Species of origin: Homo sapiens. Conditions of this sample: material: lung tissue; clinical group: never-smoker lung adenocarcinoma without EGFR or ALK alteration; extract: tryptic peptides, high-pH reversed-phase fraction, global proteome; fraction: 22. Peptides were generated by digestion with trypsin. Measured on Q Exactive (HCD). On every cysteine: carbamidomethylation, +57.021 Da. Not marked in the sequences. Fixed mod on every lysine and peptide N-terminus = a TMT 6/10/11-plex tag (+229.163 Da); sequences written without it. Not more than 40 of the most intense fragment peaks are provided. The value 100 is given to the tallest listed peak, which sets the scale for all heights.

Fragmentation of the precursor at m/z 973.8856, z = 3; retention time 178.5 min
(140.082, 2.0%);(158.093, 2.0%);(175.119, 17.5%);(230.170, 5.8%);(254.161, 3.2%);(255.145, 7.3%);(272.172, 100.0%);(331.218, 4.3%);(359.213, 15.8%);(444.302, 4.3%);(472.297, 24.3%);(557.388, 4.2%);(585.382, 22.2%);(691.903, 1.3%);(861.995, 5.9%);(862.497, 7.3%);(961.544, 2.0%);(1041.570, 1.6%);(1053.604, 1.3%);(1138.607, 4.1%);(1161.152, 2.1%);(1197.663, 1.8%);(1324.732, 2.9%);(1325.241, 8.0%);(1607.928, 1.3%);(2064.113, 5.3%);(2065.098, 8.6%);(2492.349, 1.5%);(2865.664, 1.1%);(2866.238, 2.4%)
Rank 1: ELIPTEEALRLLDAQLATGGIVDPR (90%)
PTMs: only the fixed ones
Backbone bonds with an ion: 10 of 24
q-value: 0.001
Protein: Plectin (PLEC, Q15149)
Order taken from the database: P4-E7, A8-D13, A14-Q15, L16-A17, T18-G20, I21-D23
Interpreted peaks:
(140.082, 2.0%) none;(158.093, 2.0%) y1-NH3;(175.119, 17.5%) y1;(230.170, 5.8%) intact tag;(254.161, 3.2%) y2-H2O;(255.145, 7.3%) y2-NH3;(272.172, 100.0%) y2;(331.218, 4.3%) a1;(359.213, 15.8%) b1;(444.302, 4.3%) a2;(472.297, 24.3%) b2;(557.388, 4.2%) a3;(585.382, 22.2%) b3;(691.903, 1.3%) none;(861.995, 5.9%) b13++;(862.497, 7.3%) b13++ 13C;(961.544, 2.0%) b15++;(1041.570, 1.6%) b7;(1053.604, 1.3%) b17++;(1138.607, 4.1%) none;(1161.152, 2.1%) b20++;(1197.663, 1.8%) y12;(1324.732, 2.9%) b23++;(1325.241, 8.0%) b23++ 13C;(1607.928, 1.3%) none;(2064.113, 5.3%) none;(2065.098, 8.6%) none;(2492.349, 1.5%) none;(2865.664, 1.1%) none;(2866.238, 2.4%) none